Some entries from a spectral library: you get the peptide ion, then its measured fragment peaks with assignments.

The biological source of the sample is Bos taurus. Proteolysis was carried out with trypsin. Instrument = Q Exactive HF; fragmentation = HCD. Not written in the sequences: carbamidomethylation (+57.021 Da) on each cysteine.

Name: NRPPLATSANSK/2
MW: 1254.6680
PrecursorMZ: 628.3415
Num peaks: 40
129.102 37 y1-18
130.086 13 y1-17
147.113 43 y1
186.088 11
213.032 28
216.134 16 y2-18
220.075 26
234.145 61 y2
248.070 51
254.125 32 b2-17
271.152 32 b2
297.119 13
310.177 40
348.188 11 y3
421.207 15
439.217 16
464.235 12
496.720 11
506.260 14 y5
564.792 20
568.259 20
579.249 11
619.327 20
619.833 35 prec-17(2+)
649.376 16 b6
678.335 11 y7
679.285 11
697.303 28
792.350 11
880.502 20 a9
882.382 100
908.495 27 b9
985.527 33 y10
992.432 19
993.411 70
1010.438 36
1022.537 27 b10
1081.573 12
1109.553 13
1127.489 23
Estimated confidence: 99%

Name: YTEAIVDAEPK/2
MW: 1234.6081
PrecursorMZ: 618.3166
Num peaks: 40
110.071 24
129.102 37 y1-18
136.076 42 Imm-Y
143.118 25
147.113 38 y1
155.081 28
159.077 29
171.113 33
175.119 68
183.055 53
187.071 33
192.102 28
212.102 21
237.123 40 a2
244.097 22
244.165 47 y2
390.234 21
413.211 21
433.726 41
472.239 27
540.774 47
588.808 100
600.339 40
601.321 49
609.818 43
610.313 76
658.337 21 y6
692.345 21
696.424 20
765.408 20
793.381 52
794.401 28
818.886 45
842.455 21 y8
880.435 38
971.510 21 y9
988.432 20
996.519 31
1017.560 21
1091.505 22
Estimated confidence: 90%

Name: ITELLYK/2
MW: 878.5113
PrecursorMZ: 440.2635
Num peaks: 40
110.071 9
120.081 22
129.103 14 y1-18
130.086 5 y1-17
136.076 13 Imm-Y
142.123 7
147.113 16 y1
157.133 7
158.092 5
159.092 8
175.119 23
187.144 22 a2
191.119 7
197.128 10 b2-18
199.180 74
201.124 8
213.161 7
215.139 14 b2
219.115 6
227.176 28
227.498 7
231.098 17
233.167 5
243.134 9
310.177 35 y2
319.172 41
344.182 29 b3
356.218 7 ELL internal
423.262 13 y3
434.199 16
457.264 8 b4
505.236 36
514.298 6
536.344 14 y4
647.380 5 y5-18
652.302 100
654.316 6
665.383 18 y5
765.385 19
766.430 46 y6
Estimated confidence: 99%

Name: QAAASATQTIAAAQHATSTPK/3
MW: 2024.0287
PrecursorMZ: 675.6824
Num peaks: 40
110.071 21 Imm-H
129.102 100 y1-18
147.113 27 y1
155.082 21
172.108 25 a2
175.119 22
200.103 32 b2
212.103 21 TQ-18 internal
216.134 54
226.119 19
228.134 15
230.114 24 TQ internal
244.166 56 y2
254.114 27 b3-17
269.163 16
271.141 18 b3
274.188 18
287.172 19
297.155 14
541.783 15 y11(2+)
551.321 21
735.442 22
741.386 21 y7
800.416 17
812.388 16 b9-18
832.417 30 b18-17(2+)
864.485 30
869.444 16 y8
897.505 43
898.490 15
935.517 42
940.479 29 y9
985.528 17
1011.517 39 y10
1046.517 17
1064.559 46 y11-18
1082.555 67 y11
1135.596 99
1195.641 21 y12
1296.691 24 y13
Estimated confidence: 99%